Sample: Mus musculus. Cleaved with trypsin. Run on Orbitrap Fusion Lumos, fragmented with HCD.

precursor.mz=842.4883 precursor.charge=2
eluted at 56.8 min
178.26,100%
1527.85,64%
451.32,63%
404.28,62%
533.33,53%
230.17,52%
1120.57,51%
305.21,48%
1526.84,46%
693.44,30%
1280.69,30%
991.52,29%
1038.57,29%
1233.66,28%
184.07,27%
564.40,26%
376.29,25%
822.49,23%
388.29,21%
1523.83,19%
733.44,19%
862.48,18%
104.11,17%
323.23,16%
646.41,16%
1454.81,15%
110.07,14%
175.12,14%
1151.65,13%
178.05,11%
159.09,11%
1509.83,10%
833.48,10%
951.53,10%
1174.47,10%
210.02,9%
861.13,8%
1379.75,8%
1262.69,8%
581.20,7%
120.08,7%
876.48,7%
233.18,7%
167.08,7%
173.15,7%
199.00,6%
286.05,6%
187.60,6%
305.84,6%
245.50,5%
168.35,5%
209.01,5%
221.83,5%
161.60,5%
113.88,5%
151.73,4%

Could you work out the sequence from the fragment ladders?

With m/z 842.4883 and charge 2+, the precursor has a neutral mass of 1682.962 Da.

y ions read from the C-terminal end; the starting point is water plus a proton (19.018):
y1 451.32: +432.30 = K(+304.21)
y2 564.40: +113.08 = L/I
y3 693.44: +129.04 = E
y4 822.49: +129.05 = E
y5 951.53: +129.04 = E
y6 1038.57: +87.04 = S
y7 1151.65: +113.08 = L/I
y8 1280.69: +129.04 = E
Last y ion to MH+: 403.28 = V with the terminal +304.21

For the b series, read from the N-terminus and start from a proton (1.007):
b1 404.28: +403.27 = V with the terminal +304.21
b2 533.33: +129.05 = E
b3 646.41: +113.08 = L/I
b4 733.44: +87.03 = S
b5 862.48: +129.04 = E
b6 991.52: +129.04 = E
b7 1120.57: +129.05 = E
b8 1233.66: +113.09 = L/I
Delta mass, final b ion to full peptide (MH+ minus water): 432.30 = K(+304.21)

Matched to [+304.2071]-VELSEEELK[+304.2071], 1682.959 Da calc. The masses do not tell L from I, so that choice is not read from the ladders.

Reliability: confident, 99%
Peak assignments: y1 = 451.32, y2 = 564.40, y3 = 693.44, y4 = 822.49, y5 = 951.53, y6 = 1038.57, y7 = 1151.65, y8 = 1280.69, b1 = 404.28, b2 = 533.33, b3 = 646.41, b4 = 733.44, b5 = 862.48, b6 = 991.52, b7 = 1120.57, b8 = 1233.66, y8-H2O = 1262.69, a1 = 376.29, p-H2O++ = 833.48, whole tag = 305.21